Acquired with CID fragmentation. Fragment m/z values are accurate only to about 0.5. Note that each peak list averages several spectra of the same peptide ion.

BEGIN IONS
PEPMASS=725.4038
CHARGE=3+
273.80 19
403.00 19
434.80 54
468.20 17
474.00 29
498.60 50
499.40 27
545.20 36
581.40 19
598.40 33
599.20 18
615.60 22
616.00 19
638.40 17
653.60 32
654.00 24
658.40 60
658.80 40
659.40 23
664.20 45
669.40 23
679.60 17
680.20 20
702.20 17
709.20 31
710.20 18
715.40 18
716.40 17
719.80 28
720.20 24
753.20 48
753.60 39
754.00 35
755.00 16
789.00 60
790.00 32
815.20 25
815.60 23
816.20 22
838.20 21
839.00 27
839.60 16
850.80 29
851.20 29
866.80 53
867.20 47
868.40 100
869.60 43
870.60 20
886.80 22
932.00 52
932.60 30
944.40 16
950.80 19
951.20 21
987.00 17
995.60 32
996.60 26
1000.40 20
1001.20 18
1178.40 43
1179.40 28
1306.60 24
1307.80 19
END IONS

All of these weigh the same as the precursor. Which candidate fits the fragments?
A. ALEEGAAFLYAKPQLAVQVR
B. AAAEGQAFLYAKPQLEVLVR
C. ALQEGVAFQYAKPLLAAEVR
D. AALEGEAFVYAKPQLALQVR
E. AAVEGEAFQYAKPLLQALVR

C

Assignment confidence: confident
Fragment matches: 403.00 -> y3 | 474.00 -> y4 | 545.20 -> y5 | 658.40 -> y6 | 868.40 -> y8 | 434.80 -> y8(2+) | 616.00 -> y11(2+) | 680.20 -> y12(2+) | 753.20 -> y13(2+) | 789.00 -> y14(2+) | 866.80 -> y16(2+) | 932.00 -> y17(2+) | 995.60 -> y18(2+) | 664.20 -> y18(3+) | 598.40 -> b6 | 669.40 -> b7 | 944.40 -> b9 | 1178.40 -> b11 | 1306.60 -> b12 | 653.60 -> b12(2+) | 702.20 -> b13(2+) | 815.60 -> b15(2+) | 851.20 -> b16(2+) | 886.80 -> b17(2+) | 951.20 -> b18(2+) | 1000.40 -> b19(2+) | 869.60 -> y8 iso1 | 1179.40 -> b11 iso1